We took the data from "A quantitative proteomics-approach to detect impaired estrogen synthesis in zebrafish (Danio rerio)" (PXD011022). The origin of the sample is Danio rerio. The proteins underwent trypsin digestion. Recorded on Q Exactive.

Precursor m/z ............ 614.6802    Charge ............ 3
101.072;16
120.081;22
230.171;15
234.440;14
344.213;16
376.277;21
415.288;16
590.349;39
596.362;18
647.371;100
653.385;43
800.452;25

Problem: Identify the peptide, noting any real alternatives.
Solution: [+229.1629]-NVFGVQAPFGGYK[+229.1629]
How sure: 0.99

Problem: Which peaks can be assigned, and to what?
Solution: 376.277 y_1, 596.362 y_3, 653.385 y_4, 800.452 y_5, 344.213 b_1, 590.349 b_3, 647.371 b_4, 415.288 a_2, 101.072 Q immonium, 120.081 F immonium, 230.171 intact tag

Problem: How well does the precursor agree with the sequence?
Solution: The computed m/z is 614.6820; the error is therefore -2.9 ppm.

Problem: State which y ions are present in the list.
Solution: y1, y3, y4 and y5.